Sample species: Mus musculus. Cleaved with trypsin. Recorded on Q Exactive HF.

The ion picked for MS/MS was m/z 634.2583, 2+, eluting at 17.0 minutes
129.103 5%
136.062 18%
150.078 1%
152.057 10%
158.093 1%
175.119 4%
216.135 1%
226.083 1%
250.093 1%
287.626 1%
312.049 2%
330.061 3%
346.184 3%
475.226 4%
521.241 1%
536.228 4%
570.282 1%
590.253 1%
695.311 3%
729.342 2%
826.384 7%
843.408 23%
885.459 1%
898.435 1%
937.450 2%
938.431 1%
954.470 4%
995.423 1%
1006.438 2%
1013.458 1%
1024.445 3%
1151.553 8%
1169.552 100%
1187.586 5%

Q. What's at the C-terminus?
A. Arginine (R)

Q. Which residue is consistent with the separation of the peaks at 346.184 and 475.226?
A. A gap of 129.042 fits glutamate (E), residue mass 129.043.

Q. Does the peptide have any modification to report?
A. Yes, modified as follows: phosphorylation on S3.

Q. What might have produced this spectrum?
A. AGS(+79.97)EPRDEGGGR
Confidence: 99%

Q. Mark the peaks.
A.
m/z 843.408: y8
m/z 826.384: y8-NH3
m/z 475.226: y5
m/z 175.119: y1
m/z 695.311: b7-H3PO4
m/z 346.184: y4
m/z 995.423: b11-H3PO4
m/z 590.253: y6
m/z 521.241: y10-H3PO4 2+
m/z 158.093: y1-NH3

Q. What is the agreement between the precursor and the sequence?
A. Compared with the calculated m/z (634.2568), the error amounts to +2.4 ppm.

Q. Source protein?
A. CXXC-type zinc finger protein 1 (Cxxc1, Q9CWW7), residues 98 to 109.

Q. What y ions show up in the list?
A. y1, y4, y5, y6 and y8.

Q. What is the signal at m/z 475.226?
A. The ion at m/z 475.226 is y5, corresponding to the last 5 residues (EGGGR), charge 1+.